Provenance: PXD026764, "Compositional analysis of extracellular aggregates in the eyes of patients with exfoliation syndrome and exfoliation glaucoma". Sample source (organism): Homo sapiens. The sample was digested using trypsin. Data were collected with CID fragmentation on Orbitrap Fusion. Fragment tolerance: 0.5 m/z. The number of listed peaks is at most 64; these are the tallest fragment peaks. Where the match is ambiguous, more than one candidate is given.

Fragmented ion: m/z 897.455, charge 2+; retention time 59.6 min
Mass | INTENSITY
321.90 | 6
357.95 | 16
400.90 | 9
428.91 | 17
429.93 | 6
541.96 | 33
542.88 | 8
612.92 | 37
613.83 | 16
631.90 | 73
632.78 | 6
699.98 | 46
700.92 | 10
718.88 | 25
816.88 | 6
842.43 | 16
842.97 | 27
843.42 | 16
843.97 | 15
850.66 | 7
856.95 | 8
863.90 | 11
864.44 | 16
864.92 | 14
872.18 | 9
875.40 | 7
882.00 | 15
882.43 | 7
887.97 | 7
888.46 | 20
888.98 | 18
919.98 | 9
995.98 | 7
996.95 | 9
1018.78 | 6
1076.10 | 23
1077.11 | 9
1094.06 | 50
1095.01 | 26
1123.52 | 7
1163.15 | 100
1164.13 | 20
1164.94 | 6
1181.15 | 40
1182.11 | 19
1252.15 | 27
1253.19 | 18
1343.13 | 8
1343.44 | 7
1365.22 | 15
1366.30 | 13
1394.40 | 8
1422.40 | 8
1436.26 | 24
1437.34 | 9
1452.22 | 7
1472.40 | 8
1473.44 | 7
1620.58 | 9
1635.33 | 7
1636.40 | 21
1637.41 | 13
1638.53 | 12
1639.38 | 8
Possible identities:
- (tmt)-QALASPGSC(cam)LEEFR [almost certain, 98%]
Chemical formula: C74[13C]4H125N20[15N]O25S; Share of listed intensity explained: 50%; Bonds covered: 8 of 13; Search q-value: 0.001; Measured neutral mass: 1792.895 Da; Termini: one end was not made by the enzyme; Order taken from the database: G7-E11, F13-R14
Fragment ions: [(321.90, "y2"), (357.95, "b1"), (400.90, "a2"), (428.91, "b2"), (429.93, "b2 M+1"), (541.96, "b3"), (542.88, "b3 M+1"), (612.92, "b4"), (613.83, "b4 M+1"), (699.98, "b5"), (700.92, "b5 M+1"), (718.88, "y13(2+)"), (887.97, "precursor-H2O(2+)"), (996.95, "y8"), (1076.10, "y9-H2O"), (1077.11, "y9-H2O M+1"), (1094.06, "y9"), (1095.01, "y9 M+1"), (1181.15, "y10"), (1182.11, "y10 M+1"), (1252.15, "y11"), (1253.19, "y11 M+1"), (1343.44, "b11"), (1365.22, "y12"), (1366.30, "y12 M+1"), (1436.26, "y13"), (1437.34, "y13 M+1"), (1472.40, "b12"), (1473.44, "b12 M+1")]